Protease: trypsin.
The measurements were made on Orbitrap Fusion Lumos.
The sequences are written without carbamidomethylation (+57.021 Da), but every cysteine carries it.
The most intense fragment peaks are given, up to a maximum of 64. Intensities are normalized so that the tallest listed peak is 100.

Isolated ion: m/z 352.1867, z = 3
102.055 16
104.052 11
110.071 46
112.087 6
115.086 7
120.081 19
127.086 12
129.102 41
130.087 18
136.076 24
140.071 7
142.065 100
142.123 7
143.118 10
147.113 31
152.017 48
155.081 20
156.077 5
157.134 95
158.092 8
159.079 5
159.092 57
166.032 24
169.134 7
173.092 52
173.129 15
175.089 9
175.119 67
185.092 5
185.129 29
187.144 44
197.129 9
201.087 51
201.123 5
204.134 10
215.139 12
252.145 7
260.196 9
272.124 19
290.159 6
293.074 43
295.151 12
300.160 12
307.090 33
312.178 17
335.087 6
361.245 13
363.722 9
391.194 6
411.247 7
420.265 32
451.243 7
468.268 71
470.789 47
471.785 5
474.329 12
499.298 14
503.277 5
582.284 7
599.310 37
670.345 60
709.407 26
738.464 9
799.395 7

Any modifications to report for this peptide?
No modifications to list.

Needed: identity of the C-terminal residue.
Arginine, R.

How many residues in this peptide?
Residue count: 10.

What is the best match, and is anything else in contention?
ALAEAMGVHR
Chance of being right: 99%

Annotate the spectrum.
175.119 (y1+) | 312.178 (y2+) | 411.247 (y3+) | 468.268 (y4+) | 599.310 (y5+) | 300.160 (y5++) | 670.345 (y6+) | 799.395 (y7+) | 185.129 (b2+) | 158.092 (y1-NH3+) | 295.151 (y2-NH3+) | 451.243 (y4-NH3+) | 582.284 (y5-NH3+) | 391.194 (y7-H2O++) | 157.134 (a2+) | 272.124 (int AEA) | 102.055 (imm(E)) | 104.052 (imm(M)) | 110.071 (imm(H)) | 112.087 (imm(R-NH3))